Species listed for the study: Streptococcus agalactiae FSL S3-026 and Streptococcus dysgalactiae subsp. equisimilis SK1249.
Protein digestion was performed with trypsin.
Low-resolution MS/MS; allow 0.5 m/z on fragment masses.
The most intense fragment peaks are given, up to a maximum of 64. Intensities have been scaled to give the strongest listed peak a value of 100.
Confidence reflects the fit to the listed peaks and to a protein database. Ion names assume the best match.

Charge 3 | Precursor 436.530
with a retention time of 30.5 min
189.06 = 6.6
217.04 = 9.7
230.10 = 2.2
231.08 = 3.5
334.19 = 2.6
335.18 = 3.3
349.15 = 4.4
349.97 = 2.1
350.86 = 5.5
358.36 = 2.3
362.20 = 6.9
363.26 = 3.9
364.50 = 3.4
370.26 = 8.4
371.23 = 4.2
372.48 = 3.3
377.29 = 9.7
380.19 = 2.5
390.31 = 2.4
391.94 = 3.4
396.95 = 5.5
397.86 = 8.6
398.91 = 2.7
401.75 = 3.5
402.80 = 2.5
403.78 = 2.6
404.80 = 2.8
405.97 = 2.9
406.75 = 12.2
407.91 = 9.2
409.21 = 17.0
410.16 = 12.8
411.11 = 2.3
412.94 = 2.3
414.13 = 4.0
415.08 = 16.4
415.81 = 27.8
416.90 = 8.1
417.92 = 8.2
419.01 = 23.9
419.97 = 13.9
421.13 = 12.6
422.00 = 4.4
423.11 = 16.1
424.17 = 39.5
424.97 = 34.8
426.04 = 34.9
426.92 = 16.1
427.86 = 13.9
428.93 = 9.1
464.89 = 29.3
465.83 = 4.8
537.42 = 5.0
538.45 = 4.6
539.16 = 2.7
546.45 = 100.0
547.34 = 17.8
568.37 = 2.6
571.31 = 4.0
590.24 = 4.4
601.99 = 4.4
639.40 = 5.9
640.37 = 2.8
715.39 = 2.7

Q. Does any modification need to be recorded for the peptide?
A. Modifications to report: none.

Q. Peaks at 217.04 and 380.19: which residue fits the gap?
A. The match is tyrosine (Y): gap 163.15, residue mass 163.06.

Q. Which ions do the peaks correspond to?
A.
409.21: y3 +PHR
464.89: y7++
546.45: y8++ +Y
217.04: b2 +DT
380.19: b3 +Y
377.29: b6-H2O++
189.06: a2

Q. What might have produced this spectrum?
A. DTYNNYQPHR
Conf.: 99%
Close rivals: none

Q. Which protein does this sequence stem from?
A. Uncharacterized protein (NCTC9828_02205, A0AB74H7F6, Streptococcus agalactiae), residues 38 to 47; the same sequence is also encoded elsewhere (other genes: 5).

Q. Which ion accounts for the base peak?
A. What appears at m/z 546.45 is y8++, namely the last 8 residues (YNNYQPHR), charge 2+.

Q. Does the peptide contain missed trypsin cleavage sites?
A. None present.